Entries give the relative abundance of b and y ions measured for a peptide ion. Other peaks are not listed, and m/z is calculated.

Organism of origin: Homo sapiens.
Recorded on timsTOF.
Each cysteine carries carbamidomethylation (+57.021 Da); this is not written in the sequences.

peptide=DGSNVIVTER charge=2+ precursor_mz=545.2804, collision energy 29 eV
473.20: 100.00 (b5)
716.43: 76.86 (y6)
374.13: 74.85 (b4)
917.51: 61.23 (y8)
830.47: 57.13 (y7)
617.36: 51.71 (y5)
304.16: 48.29 (y2)
405.21: 48.29 (y3)
504.28: 31.30 (y4)

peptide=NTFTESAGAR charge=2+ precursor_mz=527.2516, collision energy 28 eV
838.41: 100.00 (y8)
461.25: 57.13 (y5)
691.34: 50.78 (y7)
374.21: 39.67 (y4)
939.45: 21.83 (y9)
590.29: 20.24 (y6)
216.10: 14.28 (b2)

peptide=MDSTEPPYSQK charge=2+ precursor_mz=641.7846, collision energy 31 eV
719.37: 100.00 (y6)
622.32: 31.96 (y5)
564.20: 31.13 (b5)
1036.49: 26.15 (y9)
848.41: 25.32 (y7)
1151.52: 22.00 (y10)
949.46: 21.58 (y8)
1136.46: 19.51 (b10)
921.37: 18.68 (b8)

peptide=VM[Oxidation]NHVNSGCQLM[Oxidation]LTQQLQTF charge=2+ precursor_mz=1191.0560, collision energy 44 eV
865.44: 100.00 (y7)
508.28: 90.72 (y4)
395.19: 88.87 (y3)
711.32: 75.93 (b6)
764.39: 71.29 (y6)
636.34: 66.65 (y5)
855.38: 65.72 (b8)
1617.72: 58.35 (b14)
1403.59: 57.42 (b12)
1015.41: 51.86 (b9)
1516.67: 39.82 (b13)
1256.55: 38.89 (b11)
1670.79: 30.57 (y14)
978.53: 21.30 (y8)

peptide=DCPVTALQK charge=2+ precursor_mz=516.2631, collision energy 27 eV
756.46: 100.00 (y7)
560.34: 37.21 (y5)
276.06: 33.67 (b2)
659.41: 27.34 (y6)
472.19: 20.76 (b4)
388.26: 16.71 (y3)
757.35: 16.20 (b7)
459.29: 14.69 (y4)
275.17: 6.84 (y2)

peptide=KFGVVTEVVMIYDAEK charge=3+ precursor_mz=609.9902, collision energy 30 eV
761.42: 100.00 (b7)
625.28: 75.98 (y5)
869.41: 73.73 (y7)
534.28: 60.01 (y9^2)
738.37: 57.13 (y6)
741.39: 54.30 (b13^2)
531.33: 48.00 (b5)
860.49: 46.29 (b8)
484.74: 45.14 (y8^2)
959.56: 39.99 (b9)
1090.60: 37.13 (b10)
1067.54: 23.43 (y9)
968.48: 16.00 (y8)
347.19: 9.14 (y3)
276.16: 5.71 (y2)

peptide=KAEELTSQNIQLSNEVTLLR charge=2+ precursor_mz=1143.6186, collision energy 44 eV
672.36: 100.00 (b6)
1172.66: 94.82 (y10)
1114.57: 93.12 (b10)
931.52: 86.23 (y8)
502.33: 82.76 (y4)
1556.79: 79.30 (b14)
571.31: 75.88 (b5)
601.40: 65.53 (y5)
1044.60: 62.06 (y9)
887.45: 41.38 (b8)